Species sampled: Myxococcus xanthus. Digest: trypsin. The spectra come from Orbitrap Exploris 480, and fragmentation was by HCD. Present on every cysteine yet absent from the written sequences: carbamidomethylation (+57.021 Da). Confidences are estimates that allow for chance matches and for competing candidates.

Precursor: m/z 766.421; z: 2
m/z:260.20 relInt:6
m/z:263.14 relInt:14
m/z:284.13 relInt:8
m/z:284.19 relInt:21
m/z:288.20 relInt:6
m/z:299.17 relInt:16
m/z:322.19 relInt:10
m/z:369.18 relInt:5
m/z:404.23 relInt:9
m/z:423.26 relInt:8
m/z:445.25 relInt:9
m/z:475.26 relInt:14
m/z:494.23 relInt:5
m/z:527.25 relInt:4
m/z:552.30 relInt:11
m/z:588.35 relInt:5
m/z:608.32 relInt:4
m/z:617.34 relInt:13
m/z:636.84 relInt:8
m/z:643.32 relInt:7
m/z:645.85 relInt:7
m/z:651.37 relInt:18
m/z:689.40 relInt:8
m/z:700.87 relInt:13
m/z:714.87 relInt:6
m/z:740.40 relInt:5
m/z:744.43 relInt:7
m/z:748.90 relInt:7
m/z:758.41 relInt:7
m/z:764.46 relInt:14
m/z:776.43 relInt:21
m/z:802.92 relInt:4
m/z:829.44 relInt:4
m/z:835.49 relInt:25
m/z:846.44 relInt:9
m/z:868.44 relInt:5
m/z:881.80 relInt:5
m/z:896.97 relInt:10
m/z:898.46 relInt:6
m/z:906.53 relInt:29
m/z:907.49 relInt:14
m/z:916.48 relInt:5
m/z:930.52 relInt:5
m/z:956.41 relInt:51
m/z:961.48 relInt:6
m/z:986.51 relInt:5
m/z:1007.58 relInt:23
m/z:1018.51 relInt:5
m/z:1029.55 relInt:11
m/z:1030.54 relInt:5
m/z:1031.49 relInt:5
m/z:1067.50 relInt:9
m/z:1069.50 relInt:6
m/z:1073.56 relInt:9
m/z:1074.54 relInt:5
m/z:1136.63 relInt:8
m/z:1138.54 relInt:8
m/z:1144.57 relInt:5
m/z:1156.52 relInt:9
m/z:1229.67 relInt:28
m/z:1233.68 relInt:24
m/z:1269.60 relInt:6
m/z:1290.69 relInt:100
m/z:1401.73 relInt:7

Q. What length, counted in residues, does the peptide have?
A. Residues: 14.

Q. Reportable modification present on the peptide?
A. No modifications to list.

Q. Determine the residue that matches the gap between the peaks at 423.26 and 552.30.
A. With a residue mass of 129.04, glutamate (E) matches the gap of 129.04.

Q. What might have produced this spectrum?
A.
#1 LQGPETAAIVEYIK	99%

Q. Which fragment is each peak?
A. y2 (260.20) | int GPE (284.13) | b3 (299.17) | y3 (423.26) | y4 (552.30) | y11(2+) (617.34) | y12-18(2+) (636.84) | y12(2+) (645.85) | y5 (651.37) | y13-18(2+) (700.87) | y6 (764.46) | y7 (835.49) | y8 (906.53) | y9 (1007.58) | y10 (1136.63) | y11 (1233.68) | y12 (1290.69) | y13-17 (1401.73)

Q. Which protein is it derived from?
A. cytochrome-c oxidase (coxB, A0A7Y4MVB5), residues 314 to 327; the same sequence is also encoded elsewhere (other genes: 1).

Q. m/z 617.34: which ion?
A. m/z 617.34 represents y11(2+), namely the last 11 residues (PETAAIVEYIK), charge 2+.